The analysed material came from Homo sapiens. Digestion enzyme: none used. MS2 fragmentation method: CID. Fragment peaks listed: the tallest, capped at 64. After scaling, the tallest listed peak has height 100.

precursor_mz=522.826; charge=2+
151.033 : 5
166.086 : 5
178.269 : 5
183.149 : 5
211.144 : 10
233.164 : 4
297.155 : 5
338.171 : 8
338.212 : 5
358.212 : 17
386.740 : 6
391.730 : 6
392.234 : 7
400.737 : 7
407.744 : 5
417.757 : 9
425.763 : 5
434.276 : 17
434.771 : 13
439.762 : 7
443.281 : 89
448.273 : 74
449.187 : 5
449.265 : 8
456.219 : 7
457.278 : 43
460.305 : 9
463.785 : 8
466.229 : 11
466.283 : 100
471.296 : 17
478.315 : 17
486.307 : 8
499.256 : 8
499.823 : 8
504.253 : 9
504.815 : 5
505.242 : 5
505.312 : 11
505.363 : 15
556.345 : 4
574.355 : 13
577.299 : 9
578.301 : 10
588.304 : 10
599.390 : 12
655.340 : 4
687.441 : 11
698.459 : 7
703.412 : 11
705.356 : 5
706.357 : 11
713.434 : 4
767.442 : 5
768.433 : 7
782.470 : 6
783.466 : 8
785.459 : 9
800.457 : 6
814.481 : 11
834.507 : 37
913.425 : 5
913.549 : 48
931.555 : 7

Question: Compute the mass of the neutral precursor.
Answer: That works out to 1043.637 Da: (m/z − 1.00728) × 2.

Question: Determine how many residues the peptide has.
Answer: Its length is 9 residues.

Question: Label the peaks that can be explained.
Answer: 574.355 y5 | 687.441 y6 | 834.507 y7 | 417.757 y7 2+ | 931.555 y8 | 466.283 y8 2+ | 211.144 b2 | 358.212 b3 | 471.296 b4 | 599.390 b5 | 713.434 b6 | 814.481 b7 | 407.744 b7 2+ | 913.549 b8 | 457.278 b8 2+ | 556.345 y5-H2O | 448.273 b8-H2O 2+ | 183.149 a2 | 486.307 int PFLK

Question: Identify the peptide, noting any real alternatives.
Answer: LPFLKNTVI, 99%
Probably mixed in: SFTQIQATF, charge 2, m/z 521.76; its peaks: 166.086 y1 | 338.171 y3 | 466.229 y4 | 577.299 b5 | 705.356 b6